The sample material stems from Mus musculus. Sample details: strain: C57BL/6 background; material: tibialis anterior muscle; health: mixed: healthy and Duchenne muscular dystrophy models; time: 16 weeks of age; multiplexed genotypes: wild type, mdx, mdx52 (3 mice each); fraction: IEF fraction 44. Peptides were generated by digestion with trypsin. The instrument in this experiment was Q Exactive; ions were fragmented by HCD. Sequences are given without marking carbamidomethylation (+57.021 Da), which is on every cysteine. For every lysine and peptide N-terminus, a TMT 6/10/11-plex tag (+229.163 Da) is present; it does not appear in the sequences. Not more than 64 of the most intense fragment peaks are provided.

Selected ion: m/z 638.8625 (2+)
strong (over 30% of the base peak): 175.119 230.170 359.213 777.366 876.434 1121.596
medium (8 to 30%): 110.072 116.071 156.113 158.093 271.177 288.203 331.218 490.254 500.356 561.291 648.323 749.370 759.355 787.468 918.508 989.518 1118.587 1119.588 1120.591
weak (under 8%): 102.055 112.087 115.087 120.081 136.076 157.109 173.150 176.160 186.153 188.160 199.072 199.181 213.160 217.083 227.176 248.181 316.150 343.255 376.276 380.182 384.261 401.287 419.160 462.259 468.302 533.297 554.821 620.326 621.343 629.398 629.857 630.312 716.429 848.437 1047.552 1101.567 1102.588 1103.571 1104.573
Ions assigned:
y1	175.119
y2	288.203
y3	401.287
y4	500.356
y5	629.398
y6	716.429
y7	787.468
y8	918.508
b1	359.213
b2	490.254
b3	561.291
b4	648.323
b5	777.366
b6	876.434
b7	989.518
y1-18	157.109
y1-17	158.093
y2-17	271.177
y3-17	384.261
b4-18	630.312
b5-18	759.355
a1	331.218
a2	462.259
a3	533.297
a4	620.326
a5	749.370
a6	848.437
precursor-18^2	629.857
SE-18 internal	199.072
LL-28 internal	199.181
VL internal	213.160
SE internal	217.083
LL internal	227.176
SEV internal	316.150
MASE internal	419.160
immonium E	102.055
immonium R-17	112.087
whole tag	230.170
Likeliest peptide: EMASEVLLR
Confidence: 0.99
Competing matches: none
Monoisotopic mass: 1275.7060 Da
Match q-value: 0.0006
Protein's organism: Mus musculus
Precursor neutral mass: 1275.710 Da
Stretches of unproven order: none